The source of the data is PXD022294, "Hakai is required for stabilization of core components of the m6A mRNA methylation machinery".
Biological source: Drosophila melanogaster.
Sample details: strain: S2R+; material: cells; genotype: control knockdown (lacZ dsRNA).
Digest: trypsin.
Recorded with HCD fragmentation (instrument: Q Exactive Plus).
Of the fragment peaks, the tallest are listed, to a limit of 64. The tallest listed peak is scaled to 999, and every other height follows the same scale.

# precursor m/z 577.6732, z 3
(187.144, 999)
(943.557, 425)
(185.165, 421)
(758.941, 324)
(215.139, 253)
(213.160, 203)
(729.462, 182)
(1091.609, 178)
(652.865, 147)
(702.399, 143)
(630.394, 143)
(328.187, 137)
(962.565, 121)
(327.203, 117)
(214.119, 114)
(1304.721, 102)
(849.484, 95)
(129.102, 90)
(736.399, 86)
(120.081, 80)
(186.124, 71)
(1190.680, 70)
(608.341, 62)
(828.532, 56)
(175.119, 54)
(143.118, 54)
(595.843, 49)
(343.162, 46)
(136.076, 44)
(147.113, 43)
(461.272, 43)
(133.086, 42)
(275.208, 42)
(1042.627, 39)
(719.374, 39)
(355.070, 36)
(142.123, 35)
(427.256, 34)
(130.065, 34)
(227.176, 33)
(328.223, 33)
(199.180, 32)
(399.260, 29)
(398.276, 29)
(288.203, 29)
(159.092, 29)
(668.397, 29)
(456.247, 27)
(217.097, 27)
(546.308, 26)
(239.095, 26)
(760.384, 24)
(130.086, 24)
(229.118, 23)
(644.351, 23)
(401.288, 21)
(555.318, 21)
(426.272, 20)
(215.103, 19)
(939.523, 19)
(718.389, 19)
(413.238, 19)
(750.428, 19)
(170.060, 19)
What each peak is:
187.144: a2+
185.165: int. LV-CO
758.941: y13++
215.139: b2+
213.160: int. LV
1091.609: y9+
652.865: y11++
702.399: y12++
962.565: y8+
327.203: int. LVN
214.119: int. VN
1304.721: y11+
849.484: y7+
129.102: y1-H2O+
736.399: y6+
120.081: imm. F
186.124: int. VN-CO
1190.680: y10+
608.341: y5+
595.843: y10++
343.162: int. NVE
147.113: y1+
461.272: y4+
275.208: y2+
719.374: y6-NH3+
227.176: int. IL
328.223: b3+
199.180: int. IL-CO
456.247: int. NVEL
546.308: y9++
130.086: y1-NH3+
229.118: int. VE
644.351: y11-NH3++
426.272: int. LVNV
718.389: y6-H2O+
750.428: y13-NH3++
Peptide candidates:
1) TILVNVELIQFGEKK	0.99
Calculated mass: 1729.9978 Da
Precursor mass error: -0.0 ppm
Explained intensity: 72%
Bonds covered: 12 of 14
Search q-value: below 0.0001
Protein match: LD30155p (lost, Q9VN21)
Species: Drosophila melanogaster
Measured neutral mass: 1729.998 Da
Residues the ladder does not order: T1-I2, G12-E13